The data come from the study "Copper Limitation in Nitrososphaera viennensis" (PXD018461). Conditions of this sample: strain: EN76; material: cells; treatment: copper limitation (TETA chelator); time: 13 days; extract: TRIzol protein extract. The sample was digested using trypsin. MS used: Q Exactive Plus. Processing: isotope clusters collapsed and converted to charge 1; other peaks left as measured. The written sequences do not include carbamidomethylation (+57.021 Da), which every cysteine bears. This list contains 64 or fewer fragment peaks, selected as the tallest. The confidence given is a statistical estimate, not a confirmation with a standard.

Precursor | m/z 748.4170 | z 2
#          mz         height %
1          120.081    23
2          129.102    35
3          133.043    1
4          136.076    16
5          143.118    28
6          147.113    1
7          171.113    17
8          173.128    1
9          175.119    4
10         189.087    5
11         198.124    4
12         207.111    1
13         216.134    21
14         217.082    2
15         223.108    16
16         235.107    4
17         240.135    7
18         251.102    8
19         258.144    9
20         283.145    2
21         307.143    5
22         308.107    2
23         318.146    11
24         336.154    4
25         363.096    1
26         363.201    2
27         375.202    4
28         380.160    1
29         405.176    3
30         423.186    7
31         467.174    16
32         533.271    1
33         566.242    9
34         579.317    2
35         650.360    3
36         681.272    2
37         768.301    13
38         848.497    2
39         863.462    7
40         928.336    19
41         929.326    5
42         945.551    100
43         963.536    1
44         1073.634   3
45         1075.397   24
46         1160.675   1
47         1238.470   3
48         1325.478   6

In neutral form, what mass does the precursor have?
Taking the proton mass 1.00728 off the m/z and then multiplying by 2 gives 1494.819 Da.

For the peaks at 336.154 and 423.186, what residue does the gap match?
Gap 87.032: serine (S), residue mass 87.032.

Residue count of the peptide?
It has 14 residues.

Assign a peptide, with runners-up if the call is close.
{"TSFSKPVVAYIAGR": 0.99}

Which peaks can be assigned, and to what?
120.081 (immonium F), 136.076 (immonium Y), 143.118 (internal VA-CO), 171.113 (internal VA), 175.119 (y1), 189.087 (b2), 198.124 (internal SK-H2O), 207.111 (internal SF-CO), 216.134 (internal SK), 235.107 (internal SF), 318.146 (b3-H2O), 336.154 (b3), 363.201 (internal FSK), 405.176 (b4-H2O), 423.186 (b4), 533.271 (b5-H2O), 650.360 (y6), 848.497 (y8), 945.551 (y9), 1073.634 (y10), 1160.675 (y11)